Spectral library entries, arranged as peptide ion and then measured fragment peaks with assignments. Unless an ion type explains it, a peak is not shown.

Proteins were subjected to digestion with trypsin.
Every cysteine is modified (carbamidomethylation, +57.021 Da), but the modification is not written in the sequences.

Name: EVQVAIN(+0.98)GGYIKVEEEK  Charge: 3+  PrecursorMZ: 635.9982
101.071/20 imm. Q
102.055/12 a1+
129.102/52 y1-H2O+
130.086/22 y1-NH3+
136.076/38 imm. Y
143.118/39 internal-VA-CO
147.112/40 y1+
157.133/40 internal-AI-CO
171.112/77 internal-VA
185.128/17 internal-AI
200.139/19 internal-VQ-CO
201.123/74 a2+
211.107/25 b2-H2O+
228.134/23 internal-VQ
229.118/18 b2+
258.144/12 y2-H2O+
276.155/16 y2+
299.171/10 internal-QVA
300.155/77 internal-AIN(+0.98)
339.166/70 b3-H2O+
357.175/25 b3+
438.235/19 b4-H2O+
534.241/11 y4+
576.299/20 y10++
633.312/19 y5+
633.813/100 y11++
690.353/39 y12++
725.871/32 y13++
761.403/23 y6+
874.487/14 y7+
1151.594/12 y10+
1266.622/48 y11+
ID confidence: 99%